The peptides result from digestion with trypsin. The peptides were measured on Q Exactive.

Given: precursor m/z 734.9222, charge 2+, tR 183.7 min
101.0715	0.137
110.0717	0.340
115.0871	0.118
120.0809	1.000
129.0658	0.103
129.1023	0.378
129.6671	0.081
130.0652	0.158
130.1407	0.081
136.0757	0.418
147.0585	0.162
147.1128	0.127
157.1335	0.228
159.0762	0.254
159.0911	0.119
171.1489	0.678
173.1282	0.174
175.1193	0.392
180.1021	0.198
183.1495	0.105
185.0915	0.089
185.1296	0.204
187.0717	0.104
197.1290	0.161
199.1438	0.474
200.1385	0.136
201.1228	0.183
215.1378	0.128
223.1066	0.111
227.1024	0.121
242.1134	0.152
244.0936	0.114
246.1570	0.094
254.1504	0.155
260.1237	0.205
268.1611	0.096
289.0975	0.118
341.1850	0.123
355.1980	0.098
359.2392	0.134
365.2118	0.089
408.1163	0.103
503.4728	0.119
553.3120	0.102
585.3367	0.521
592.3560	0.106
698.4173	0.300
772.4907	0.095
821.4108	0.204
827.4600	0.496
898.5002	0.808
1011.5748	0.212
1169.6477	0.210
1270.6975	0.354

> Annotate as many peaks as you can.
175.1193 y1 +R
246.1570 y2 +A
359.2392 y3 +I
585.3367 y5 +PE
698.4173 y6 +L
827.4600 y7 +E
898.5002 y8 +A
1011.5748 y9 +L
1169.6477 y11 +GT
1270.6975 y12 +T
199.1438 b2 +VV
171.1489 a2
242.1134 int(TGT-18)
260.1237 int(TGT)

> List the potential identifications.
{"VVTGTLAELPEIAR": "confident"}

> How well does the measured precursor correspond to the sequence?
The theoretical value, m/z 734.9221, yields a relative error of +0.1 ppm.

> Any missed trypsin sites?
No, none.

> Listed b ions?
b2.

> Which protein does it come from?
Siroheme synthase (cysG, Q7WMM4), residues 420 to 433.